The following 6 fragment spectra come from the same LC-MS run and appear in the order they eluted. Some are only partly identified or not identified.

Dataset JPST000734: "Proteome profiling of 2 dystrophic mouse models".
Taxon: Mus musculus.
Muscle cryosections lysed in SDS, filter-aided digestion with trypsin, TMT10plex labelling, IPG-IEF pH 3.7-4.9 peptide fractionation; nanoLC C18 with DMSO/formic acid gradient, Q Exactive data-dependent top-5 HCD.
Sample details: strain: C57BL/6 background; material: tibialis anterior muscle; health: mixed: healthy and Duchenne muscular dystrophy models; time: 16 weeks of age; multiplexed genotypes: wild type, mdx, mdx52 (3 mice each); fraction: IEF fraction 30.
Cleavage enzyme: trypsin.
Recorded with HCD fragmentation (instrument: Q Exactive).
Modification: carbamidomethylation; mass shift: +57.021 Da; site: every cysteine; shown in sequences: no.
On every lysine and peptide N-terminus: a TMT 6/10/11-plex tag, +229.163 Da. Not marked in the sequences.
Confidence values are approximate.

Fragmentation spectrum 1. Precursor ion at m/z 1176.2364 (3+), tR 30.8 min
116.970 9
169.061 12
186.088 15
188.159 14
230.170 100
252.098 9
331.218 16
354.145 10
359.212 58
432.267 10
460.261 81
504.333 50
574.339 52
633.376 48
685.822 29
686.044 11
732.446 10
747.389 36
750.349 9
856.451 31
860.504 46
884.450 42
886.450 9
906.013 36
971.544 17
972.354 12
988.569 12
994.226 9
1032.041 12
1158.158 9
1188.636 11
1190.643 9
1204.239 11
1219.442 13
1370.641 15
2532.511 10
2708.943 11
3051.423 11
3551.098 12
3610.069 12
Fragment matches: y(2) +KQ = 504.333, y(3) +E = 633.376, y(4) +V = 732.446, y(6) +GA = 860.504, y(7) +Q = 988.569, y(9) +AE = 1188.636, b(1) +E = 359.212, b(2) +T = 460.261, b(4) +PW(kyn) = 747.389, b(5) +H = 884.450, y(7)-NH3 = 971.544, a(1) = 331.218, a(2) = 432.267, a(5) = 856.451, GQ internal = 186.088, intact tag = 230.170
ID: ETPW(kyn)HGQGQDQGQGPSQESAAEQGAVEKQ (prob. 40%)

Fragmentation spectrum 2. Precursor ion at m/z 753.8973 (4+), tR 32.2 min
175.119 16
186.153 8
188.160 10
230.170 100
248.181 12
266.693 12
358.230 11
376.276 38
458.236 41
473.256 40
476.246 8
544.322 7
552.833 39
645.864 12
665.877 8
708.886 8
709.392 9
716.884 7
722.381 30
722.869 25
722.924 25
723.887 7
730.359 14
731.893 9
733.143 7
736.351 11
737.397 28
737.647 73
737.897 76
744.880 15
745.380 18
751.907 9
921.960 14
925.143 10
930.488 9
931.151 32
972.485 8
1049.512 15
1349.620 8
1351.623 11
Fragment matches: y(1) +K = 376.276, y(2)(2+) +R = 266.693, y(7)(2+) = 552.833, y(9)(2+) +AD = 645.864, b(1) +Q = 358.230, b(2) +D = 473.256, b(4) +QE = 730.359, b(6) +LE = 972.485, y(7)-NH3(2+) = 544.322, p-CH4SO(4+) = 737.397, intact tag = 230.170, p-CH4SO(4+) iso1 = 737.647, p-CH4SO(4+) iso2 = 737.897
ID: QDQELEKDM(ox)EADQTTLERK as its M+2 isotope (prob. 90%)
Theoretical neutral mass: 3009.5533 Da; Cleavages seen: 8 of 18; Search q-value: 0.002

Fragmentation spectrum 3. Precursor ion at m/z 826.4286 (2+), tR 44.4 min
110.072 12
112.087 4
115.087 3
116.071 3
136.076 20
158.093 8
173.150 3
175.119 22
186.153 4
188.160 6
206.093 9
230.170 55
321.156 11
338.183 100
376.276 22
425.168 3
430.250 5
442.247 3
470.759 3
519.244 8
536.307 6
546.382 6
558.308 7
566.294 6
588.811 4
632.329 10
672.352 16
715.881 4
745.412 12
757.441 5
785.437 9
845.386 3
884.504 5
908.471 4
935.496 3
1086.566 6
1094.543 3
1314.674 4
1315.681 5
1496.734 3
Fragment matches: y(1) +R = 175.119, y(2) +Y = 338.183, y(4) +ID = 566.294, y(9) = 1094.543, b(2) +E(me)G = 430.250, b(3) +Q = 558.308, b(4) +N = 672.352, b(5) +L = 785.437, b(6) +V = 884.504, b(8) +SD = 1086.566, b(10) +ID = 1314.674, y(1)-NH3 = 158.093, y(2)-NH3 = 321.156, a(5) = 757.441, R-NH3 immonium = 112.087, Y immonium = 136.076, intact tag = 230.170, b(10) iso1 = 1315.681
ID: E(me)GQNLVSDIDYR (prob. 90%)
Theoretical neutral mass: 1650.8416 Da; Precursor error: +0.6 ppm; Cleavages seen: 8 of 11; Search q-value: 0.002

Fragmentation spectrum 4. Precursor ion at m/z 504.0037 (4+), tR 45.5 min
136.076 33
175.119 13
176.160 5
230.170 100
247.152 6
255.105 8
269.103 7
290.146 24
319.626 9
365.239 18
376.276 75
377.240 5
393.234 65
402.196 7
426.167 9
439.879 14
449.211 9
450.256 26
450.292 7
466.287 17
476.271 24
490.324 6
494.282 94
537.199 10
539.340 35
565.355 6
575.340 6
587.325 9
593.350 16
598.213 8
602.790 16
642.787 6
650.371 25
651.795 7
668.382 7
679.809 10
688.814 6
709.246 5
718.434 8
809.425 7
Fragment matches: y(1) +K = 376.276, y(2) +Y = 539.340, y(3) +E = 668.382, y(8)(2+) = 602.790, b(1) +Y = 393.234, b(2) +T = 494.282, b(3) +V = 593.350, b(5) +TD = 809.425, y(3)-H2O = 650.371, y(9)-NH3(2+) = 651.795, b(2)-H2O = 476.271, b(3)-H2O = 575.340, a(1) = 365.239, a(2) = 466.287, a(3) = 565.355, Y immonium = 136.076, intact tag = 230.170
ID: YTVTDLQAGEEYK and a calcium ion in place of two protons (+37.947 Da), position not fixed by the fragments (prob. 90%)

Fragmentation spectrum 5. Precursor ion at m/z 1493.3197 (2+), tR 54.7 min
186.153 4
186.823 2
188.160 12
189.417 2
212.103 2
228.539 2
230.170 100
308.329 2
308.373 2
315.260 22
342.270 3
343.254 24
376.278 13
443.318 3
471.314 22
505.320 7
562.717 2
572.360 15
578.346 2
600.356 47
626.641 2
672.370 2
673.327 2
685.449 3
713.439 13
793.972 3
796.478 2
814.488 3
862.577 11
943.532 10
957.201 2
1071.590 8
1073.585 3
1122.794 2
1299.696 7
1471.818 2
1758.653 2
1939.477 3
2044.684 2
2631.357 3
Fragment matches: y(1) +K = 376.278, y(2) +E = 505.320, y(3) +K = 862.577, y(8) = 1471.818, b(1) +I = 343.254, b(2) +Q = 471.314, b(3) +E = 600.356, b(4) +I = 713.439, b(5) +T = 814.488, b(6) +E = 943.532, b(7) +Q = 1071.590, b(9) +LD = 1299.696, b(5)-H2O = 796.478, a(1) = 315.260, a(2) = 443.318, a(3) = 572.360, a(4) = 685.449, intact tag = 230.170
ID: IQEITEQLDITTSEYEKEK as its M+1 isotope (prob. 99%)
Theoretical neutral mass: 2983.6210 Da; Cleavages seen: 12 of 18; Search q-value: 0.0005

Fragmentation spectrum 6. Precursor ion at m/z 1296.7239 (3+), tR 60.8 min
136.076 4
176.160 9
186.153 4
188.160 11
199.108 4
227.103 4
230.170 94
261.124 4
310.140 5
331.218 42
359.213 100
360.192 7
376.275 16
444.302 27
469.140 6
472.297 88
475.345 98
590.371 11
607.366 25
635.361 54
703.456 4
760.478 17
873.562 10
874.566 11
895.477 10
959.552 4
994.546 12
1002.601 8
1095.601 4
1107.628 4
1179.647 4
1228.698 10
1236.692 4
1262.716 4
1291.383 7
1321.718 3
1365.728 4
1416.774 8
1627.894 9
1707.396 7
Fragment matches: y(2) +KV = 475.345, y(3) +D = 590.371, y(4) +L = 703.456, y(5) +G = 760.478, y(6) +L = 873.562, y(7) +E = 1002.601, y(9) +PE = 1228.698, y(11) +ST = 1416.774, b(1) +E = 359.213, b(2) +I = 472.297, b(3) +Y = 635.361, b(5) +PY = 895.477, b(6) +V = 994.546, b(7) +I = 1107.628, b(18)(2+) = 1179.647, b(21)-NH3(2+) = 1321.718, a(1) = 331.218, a(2) = 444.302, a(3) = 607.366, PT internal = 199.108, PE internal = 227.103, YP internal = 261.124, PYV internal = 360.192, Y immonium = 136.076, intact tag = 230.170, y(6) iso1 = 874.566
ID: EIYPYVIQELRPTLNELGISTPEELGLDKV as its M+1 isotope (prob. 85%)
Theoretical neutral mass: 3886.1385 Da; Cleavages seen: 15 of 29